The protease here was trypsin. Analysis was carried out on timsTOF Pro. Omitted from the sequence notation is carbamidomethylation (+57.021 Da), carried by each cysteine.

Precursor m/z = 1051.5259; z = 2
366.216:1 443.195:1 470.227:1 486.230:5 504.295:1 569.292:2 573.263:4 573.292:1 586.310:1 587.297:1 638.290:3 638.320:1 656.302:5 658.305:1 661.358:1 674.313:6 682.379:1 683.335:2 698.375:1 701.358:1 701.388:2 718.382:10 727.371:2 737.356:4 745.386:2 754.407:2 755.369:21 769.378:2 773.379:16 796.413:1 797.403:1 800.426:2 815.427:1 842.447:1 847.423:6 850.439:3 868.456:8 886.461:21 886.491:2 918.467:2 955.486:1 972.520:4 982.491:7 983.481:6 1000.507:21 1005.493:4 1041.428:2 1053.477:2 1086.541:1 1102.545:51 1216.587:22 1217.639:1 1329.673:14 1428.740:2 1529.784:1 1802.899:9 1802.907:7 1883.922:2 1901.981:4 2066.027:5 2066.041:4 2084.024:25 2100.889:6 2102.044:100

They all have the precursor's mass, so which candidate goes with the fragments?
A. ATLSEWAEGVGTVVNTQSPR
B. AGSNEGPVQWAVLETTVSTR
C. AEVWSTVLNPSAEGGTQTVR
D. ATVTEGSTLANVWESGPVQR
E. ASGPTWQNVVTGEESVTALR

Result: C, AEVWSTVLNPSAEGGTQTVR. Tally of matched b and y ions: 0 for A, 0 for B, 18 for C, 0 for D and 0 for E.

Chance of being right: 0.99
Peaks accounted for: 486.230 b4, 573.263 b5, 656.302 b6-H2O, 661.358 y6, 674.313 b6, 701.358 y7-NH3, 718.382 y7, 745.386 a7, 755.369 b7-H2O, 773.379 b7, 847.423 y8, 868.456 b8-H2O, 886.461 b8, 918.467 y9, 982.491 b9-H2O, 983.481 b9-NH3, 1000.507 b9, 1005.493 y10, 1102.545 y11, 1216.587 y12, 1329.673 y13, 1428.740 y14, 1529.784 y15, 1802.907 y17, 1901.981 y18, 2102.044 parent